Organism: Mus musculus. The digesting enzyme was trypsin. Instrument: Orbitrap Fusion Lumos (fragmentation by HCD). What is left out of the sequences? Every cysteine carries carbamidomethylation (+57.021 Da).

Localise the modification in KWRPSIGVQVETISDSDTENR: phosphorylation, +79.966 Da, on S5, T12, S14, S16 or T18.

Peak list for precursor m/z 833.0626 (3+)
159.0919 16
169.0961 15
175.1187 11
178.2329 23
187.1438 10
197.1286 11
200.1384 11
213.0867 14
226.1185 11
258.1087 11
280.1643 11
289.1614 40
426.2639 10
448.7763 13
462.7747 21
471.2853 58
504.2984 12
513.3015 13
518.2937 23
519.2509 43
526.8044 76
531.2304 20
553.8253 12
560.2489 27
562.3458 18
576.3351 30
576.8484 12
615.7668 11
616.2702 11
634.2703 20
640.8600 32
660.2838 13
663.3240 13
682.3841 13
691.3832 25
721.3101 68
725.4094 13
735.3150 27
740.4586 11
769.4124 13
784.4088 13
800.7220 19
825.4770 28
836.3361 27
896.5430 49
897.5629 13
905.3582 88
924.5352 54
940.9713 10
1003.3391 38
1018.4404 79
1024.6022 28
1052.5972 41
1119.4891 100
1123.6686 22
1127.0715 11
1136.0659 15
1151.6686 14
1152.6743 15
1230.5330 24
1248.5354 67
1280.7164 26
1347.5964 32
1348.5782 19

With the modification on S14 there is a fit to b12(2+) at 691.3832 and y8 at 1003.3391; with it on T12 there is not. y6 at 721.3101 and y7 at 836.3361 can be matched with the modification on S14, but not with it on S16. The signal assigned to y4 at 519.2509, y6 at 721.3101 and y7 at 836.3361 is compatible with S14 and not with T18. Site assignment: S14 (KWRPSIGVQVETIS(ph)DSDTENR).

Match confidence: 99%
Annotated peaks: {"y10-H3PO4": 1119.4891, "y8-H3PO4": 905.3582, "y9-H3PO4": 1018.4404, "b9(2+)": 526.8044, "y6": 721.3101, "y11-H3PO4": 1248.5354, "b3": 471.2853, "b8": 924.5352, "a8": 896.5430, "y4": 519.2509, "b9": 1052.5972, "y2": 289.1614, "y8": 1003.3391, "y12-H3PO4": 1347.5964, "b11(2+)": 640.8600, "b10(2+)": 576.3351, "b7": 825.4770, "a9": 1024.6022, "y7": 836.3361, "y10-H3PO4(2+)": 560.2489, "b11": 1280.7164, "b12(2+)": 691.3832, "b9-NH3(2+)": 518.2937, "a10": 1123.6686, "b8(2+)": 462.7747, "y5": 634.2703, "immonium W": 159.0919, "y20-H3PO4(2+)": 1136.0659, "b10 isotope": 1152.6743, "b10": 1151.6686, "b12-H2O(2+)": 682.3841, "y5-H2O": 616.2702, "y1": 175.1187, "b17-H3PO4(2+)": 940.9713}